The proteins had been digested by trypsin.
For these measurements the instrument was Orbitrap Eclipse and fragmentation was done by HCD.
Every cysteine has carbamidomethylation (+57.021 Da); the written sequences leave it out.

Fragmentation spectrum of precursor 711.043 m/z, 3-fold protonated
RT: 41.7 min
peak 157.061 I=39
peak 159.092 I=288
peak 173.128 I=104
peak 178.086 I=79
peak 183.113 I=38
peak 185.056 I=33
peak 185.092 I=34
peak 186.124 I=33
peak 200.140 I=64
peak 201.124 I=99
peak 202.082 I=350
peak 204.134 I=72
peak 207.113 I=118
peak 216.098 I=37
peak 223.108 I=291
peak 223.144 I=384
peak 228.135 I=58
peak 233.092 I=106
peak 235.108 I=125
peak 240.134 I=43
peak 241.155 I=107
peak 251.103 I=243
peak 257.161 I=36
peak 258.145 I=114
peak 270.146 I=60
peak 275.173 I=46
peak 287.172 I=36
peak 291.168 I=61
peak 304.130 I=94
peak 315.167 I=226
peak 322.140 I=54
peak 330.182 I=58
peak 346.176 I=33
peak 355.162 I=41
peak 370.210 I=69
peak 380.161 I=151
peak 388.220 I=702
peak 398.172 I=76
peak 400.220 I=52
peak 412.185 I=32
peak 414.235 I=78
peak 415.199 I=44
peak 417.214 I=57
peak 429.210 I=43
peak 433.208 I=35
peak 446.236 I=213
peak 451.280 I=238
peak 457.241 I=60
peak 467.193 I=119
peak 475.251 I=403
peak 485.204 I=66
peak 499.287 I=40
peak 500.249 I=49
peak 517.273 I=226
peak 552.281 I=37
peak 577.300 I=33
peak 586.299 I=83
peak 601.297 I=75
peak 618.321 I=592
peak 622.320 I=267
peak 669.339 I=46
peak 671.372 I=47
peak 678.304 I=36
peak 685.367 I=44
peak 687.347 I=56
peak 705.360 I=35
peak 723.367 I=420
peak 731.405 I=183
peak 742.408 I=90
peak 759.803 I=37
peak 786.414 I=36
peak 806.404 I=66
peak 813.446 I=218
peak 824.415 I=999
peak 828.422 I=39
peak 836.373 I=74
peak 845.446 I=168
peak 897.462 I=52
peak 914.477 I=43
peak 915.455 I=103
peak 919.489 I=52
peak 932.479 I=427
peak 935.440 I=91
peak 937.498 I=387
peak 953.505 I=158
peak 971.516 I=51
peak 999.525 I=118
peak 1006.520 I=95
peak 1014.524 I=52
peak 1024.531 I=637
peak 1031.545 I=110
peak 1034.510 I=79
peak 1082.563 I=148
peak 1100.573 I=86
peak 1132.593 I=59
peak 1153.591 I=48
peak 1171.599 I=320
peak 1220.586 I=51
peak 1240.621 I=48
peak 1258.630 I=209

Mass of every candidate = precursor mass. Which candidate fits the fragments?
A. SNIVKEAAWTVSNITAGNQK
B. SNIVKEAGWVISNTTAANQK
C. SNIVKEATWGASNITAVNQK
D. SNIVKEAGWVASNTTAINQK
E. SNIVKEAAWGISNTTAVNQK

Answer: A
Series b and y, matched ions: 17 for A, 7 for B, 6 for C, 9 for D and 9 for E.

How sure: secure
Fragment assignments: 275.173 y2 +QK | 446.236 y4 +GN | 517.273 y5 +A | 618.321 y6 +T | 731.405 y7 +I | 845.446 y8 +N | 932.479 y9 +S | 1031.545 y10 +V | 1132.593 y11 +T | 202.082 b2 +SN | 315.167 b3 +I | 414.235 b4 +V | 671.372 b6 +KE | 742.408 b7 +A | 813.446 b8 +A | 999.525 b9 +W | 1100.573 b10 +T | 257.161 y2-H2O | 258.145 y2-NH3 | 429.210 y4-NH3 | 500.249 y5-NH3 | 601.297 y6-NH3 | 828.422 y8-NH3 | 914.477 y9-H2O | 915.455 y9-NH3 | 1014.524 y10-NH3 | 185.056 b2-NH3 | 1082.563 b10-H2O | 287.172 a3 | 400.220 internal-KEAA | 159.092 Imm-W